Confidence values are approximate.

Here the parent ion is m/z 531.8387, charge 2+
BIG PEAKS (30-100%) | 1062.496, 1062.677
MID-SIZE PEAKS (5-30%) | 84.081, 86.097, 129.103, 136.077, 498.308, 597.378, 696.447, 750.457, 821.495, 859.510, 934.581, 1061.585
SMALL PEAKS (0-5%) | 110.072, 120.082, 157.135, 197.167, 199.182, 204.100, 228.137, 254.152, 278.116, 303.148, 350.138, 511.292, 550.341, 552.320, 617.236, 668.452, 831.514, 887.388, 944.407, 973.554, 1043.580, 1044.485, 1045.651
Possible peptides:
- KLASLYRLV, probability 99%
Modifications: none
Molecular formula: C50H87N13O12
Intensity explained: 22%
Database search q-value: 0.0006
Measured neutral mass: 1061.663 Da
Order not fixed by the main ion series: S4-L5, Y6-V9
Annotation: 84.081 [K-NH3 immonium], 86.097 [L/I immonium], 136.077 [Y immonium], 550.341 [y4], 750.457 [y6], 821.495 [y7], 934.581 [y8]

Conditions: The sample was taken from Homo sapiens. Recorded for this sample: run type: fraction series; strain: SK-N-MC expressing HLA-A*02:01; material: cells; health: Ewing sarcoma; treatment: untreated; extract: HLA class I peptides (bb7.2 immunoprecipitation); fraction: 7. Measurement was carried out with no protease digestion. The instrument used was Orbitrap Fusion.